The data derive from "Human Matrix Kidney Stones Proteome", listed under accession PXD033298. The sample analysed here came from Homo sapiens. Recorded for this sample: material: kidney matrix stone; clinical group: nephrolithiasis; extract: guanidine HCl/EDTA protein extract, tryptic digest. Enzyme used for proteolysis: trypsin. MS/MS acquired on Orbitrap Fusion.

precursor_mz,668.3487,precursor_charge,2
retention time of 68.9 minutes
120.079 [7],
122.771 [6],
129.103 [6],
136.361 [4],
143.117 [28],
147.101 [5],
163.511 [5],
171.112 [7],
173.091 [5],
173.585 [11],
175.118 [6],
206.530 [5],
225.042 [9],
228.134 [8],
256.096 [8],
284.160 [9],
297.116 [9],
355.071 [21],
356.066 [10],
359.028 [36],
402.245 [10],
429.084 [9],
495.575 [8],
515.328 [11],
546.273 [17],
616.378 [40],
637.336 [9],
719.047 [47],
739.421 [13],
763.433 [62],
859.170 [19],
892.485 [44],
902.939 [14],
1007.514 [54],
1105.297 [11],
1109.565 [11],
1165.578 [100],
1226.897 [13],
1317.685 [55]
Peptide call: GIGTDEFTLNRI [firm]
Mods: none | Formula: C58H94N16O20 | Mass error: -0.1 ppm | Explained intensity: 52% | Backbone bonds with an ion: 8 of 11 | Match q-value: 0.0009 | Species: Homo sapiens | Precursor neutral mass: 1334.683 Da | Termini: one end was not made by the enzyme | Residues the ladder does not order: G1-I2, N10-I12
Fragment annotation: y3 +NRI (402.245), y4 +L (515.328), y5 +T (616.378), y6 +F (763.433), y7 +E (892.485), y8 +D (1007.514), y10 +GT (1165.578), b2 +GI (171.112), b3 +G (228.134), y9-NH3²⁺ (546.273), a2 (143.117), immonium F (120.079)